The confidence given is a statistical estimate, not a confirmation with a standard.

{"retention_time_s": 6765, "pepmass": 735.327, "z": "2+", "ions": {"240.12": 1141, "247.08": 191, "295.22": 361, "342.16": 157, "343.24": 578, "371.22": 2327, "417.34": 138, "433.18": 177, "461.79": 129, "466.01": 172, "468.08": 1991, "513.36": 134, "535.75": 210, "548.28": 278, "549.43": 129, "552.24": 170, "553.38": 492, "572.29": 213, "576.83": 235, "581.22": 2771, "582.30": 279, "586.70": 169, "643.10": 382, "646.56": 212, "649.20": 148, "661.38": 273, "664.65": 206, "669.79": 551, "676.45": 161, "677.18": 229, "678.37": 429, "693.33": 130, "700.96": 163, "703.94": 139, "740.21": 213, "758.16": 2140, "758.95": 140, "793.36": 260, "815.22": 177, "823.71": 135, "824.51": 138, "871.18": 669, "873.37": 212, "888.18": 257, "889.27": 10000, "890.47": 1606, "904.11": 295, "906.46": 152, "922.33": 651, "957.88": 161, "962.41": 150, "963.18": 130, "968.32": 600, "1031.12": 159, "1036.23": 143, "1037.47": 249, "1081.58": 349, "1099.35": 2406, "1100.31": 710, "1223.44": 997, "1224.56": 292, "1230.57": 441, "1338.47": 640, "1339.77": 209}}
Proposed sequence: (+26.02)-AAAMPLPDEDDADL (prob. 85%)
PTMs: an acetaldehyde adduct on the N-terminus | Theoretical neutral mass: 1468.6392 Da | Matched intensity: 75% | Bonds covered: 10 of 13 | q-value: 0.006 | From protein: GTP-binding nuclear protein spi1 (spi1, P28748) | Location: 203-216 | Observed mass: 1468.639 Da | Residues the ladder does not order: A1-A3, D11-A12
Fragment assignments:
y8+: 889.27
b6+: 581.22
y10+: 1099.35
b4+: 371.22
b5+: 468.08
y8+ 13C: 890.47
b3+: 240.12
b12+: 1223.44
y10+ 13C: 1100.31
y8-H2O+: 871.18
b9+: 922.33
b13+: 1338.47
a4+: 343.24
a6+: 553.38
y11+: 1230.57
b7+: 678.37
y10-H2O+: 1081.58
b12+ 13C: 1224.56
b6+ 13C: 582.30
y5+: 548.28
b8+: 793.36
b10+: 1037.47
y6+: 677.18
y5+ 13C: 549.43

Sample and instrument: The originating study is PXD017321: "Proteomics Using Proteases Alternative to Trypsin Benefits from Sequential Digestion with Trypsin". The sample analysed here came from Schizosaccharomyces pombe OY26. Recorded for this sample: strain: oy26; material: whole cell lysate; extract: in-gel digest with GluC. Cleavage enzyme: Glu-C. MS instrument: LTQ Orbitrap Elite | fragmentation: CID. Fragment masses are of low resolution, good to about 0.5 m/z.